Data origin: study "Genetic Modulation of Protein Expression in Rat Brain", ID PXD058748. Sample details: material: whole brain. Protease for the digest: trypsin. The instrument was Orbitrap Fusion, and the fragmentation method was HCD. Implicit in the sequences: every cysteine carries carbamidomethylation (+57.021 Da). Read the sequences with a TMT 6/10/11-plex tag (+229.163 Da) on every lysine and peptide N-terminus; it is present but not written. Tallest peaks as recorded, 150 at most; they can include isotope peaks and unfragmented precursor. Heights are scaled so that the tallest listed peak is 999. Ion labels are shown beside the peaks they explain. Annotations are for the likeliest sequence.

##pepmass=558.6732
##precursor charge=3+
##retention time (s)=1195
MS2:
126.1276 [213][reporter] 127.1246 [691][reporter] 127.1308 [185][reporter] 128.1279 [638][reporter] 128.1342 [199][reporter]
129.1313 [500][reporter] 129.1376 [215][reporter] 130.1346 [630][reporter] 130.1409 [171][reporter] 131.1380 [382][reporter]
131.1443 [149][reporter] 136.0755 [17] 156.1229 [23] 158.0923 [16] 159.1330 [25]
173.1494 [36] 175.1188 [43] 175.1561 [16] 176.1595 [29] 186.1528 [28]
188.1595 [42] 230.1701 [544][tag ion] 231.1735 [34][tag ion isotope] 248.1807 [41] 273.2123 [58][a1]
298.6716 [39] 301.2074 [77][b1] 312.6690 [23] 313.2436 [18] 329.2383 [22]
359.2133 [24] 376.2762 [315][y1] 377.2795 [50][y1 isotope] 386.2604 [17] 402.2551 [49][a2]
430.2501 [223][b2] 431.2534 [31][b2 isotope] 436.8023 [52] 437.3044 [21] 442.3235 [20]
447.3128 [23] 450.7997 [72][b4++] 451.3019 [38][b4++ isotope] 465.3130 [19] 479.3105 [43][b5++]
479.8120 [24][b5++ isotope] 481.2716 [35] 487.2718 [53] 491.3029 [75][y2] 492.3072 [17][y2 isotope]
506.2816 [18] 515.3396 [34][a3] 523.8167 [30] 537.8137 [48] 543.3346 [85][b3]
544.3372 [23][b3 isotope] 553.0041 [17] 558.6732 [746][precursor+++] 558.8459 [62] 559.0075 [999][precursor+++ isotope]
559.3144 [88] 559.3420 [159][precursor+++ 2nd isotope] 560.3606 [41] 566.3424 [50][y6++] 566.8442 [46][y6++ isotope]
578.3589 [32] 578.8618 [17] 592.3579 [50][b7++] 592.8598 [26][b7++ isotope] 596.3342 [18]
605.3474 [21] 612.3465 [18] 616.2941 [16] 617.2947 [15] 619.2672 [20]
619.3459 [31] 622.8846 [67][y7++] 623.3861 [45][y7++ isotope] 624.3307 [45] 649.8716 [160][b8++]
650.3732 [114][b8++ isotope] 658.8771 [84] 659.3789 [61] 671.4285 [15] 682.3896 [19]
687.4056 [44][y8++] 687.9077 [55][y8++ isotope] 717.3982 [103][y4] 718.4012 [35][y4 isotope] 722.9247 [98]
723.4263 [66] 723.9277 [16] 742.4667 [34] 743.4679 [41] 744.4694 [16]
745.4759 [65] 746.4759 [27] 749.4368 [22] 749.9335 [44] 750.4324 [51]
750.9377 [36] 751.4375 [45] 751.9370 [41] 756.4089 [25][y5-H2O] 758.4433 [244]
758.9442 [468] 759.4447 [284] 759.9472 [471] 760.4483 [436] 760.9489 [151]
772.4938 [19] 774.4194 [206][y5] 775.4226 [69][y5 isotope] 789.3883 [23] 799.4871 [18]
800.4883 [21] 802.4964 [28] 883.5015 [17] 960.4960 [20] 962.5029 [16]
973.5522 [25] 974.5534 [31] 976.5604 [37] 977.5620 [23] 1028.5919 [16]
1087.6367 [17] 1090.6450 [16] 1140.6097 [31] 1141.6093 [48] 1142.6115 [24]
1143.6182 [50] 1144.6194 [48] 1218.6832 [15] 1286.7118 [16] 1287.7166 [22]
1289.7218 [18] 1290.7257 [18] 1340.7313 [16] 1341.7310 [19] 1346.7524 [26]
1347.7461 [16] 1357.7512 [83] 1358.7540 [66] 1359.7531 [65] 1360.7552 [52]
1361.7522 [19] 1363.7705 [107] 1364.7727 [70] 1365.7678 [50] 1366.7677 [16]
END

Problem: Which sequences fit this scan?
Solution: AEIKGPEDK, probability 99%

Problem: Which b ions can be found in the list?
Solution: b1, b2, b3, b4, b5, b7 and b8.